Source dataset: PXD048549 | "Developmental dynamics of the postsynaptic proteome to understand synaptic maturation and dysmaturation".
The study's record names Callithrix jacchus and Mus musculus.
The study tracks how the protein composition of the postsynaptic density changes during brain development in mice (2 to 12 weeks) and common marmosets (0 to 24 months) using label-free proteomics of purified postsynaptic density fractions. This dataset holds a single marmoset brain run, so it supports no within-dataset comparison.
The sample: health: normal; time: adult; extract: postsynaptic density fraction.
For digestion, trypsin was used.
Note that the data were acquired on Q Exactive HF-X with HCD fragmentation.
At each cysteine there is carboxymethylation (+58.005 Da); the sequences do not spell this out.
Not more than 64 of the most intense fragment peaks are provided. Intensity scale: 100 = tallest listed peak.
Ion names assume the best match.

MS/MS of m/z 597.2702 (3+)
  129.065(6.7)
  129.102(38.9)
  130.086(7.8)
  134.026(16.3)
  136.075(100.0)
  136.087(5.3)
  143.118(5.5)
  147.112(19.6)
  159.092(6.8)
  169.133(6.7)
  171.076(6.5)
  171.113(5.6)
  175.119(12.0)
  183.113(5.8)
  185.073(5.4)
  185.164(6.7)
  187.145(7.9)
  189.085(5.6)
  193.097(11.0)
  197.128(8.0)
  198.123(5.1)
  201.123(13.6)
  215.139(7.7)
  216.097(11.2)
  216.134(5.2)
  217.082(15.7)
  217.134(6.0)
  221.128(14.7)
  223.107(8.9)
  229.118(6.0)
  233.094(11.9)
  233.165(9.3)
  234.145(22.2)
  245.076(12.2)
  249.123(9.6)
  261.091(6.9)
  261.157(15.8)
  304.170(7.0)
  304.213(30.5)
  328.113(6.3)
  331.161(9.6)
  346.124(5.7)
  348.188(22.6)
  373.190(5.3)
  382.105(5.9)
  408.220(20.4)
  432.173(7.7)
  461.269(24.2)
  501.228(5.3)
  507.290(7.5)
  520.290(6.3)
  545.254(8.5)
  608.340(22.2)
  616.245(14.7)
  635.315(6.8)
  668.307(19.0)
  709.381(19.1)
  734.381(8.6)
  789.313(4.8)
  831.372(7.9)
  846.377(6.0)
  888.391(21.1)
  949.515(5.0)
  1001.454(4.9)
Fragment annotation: 147.112 -> y1 +K, 261.157 -> y2 +N, 408.220 -> y3 +F, 507.290 -> y4 +V, 668.307 -> y5 +C, 831.372 -> y6 +Y, 888.391 -> y7 +G, 217.082 -> b2 +TD, 432.173 -> b4 +SQ, 545.254 -> b5 +L, 789.313 -> b7 +ED, 129.102 -> y1-18, 130.086 -> y1-17, 189.085 -> a2, 382.105 -> internal-GYC, 136.075 -> Imm-Y
Hits: {"TDSQLEDLGYCVFNK": "secure, 99%"}
Elemental formula: C77H116N18O29S
Theoretical neutral mass: 1788.7876 Da
Share of listed intensity explained: 39%
Source protein: Microtubule-associated protein (MAP2, A0A2R8P7U8)
Location: 1022-1036
Organism: Callithrix jacchus
Neutral mass: 1788.789 Da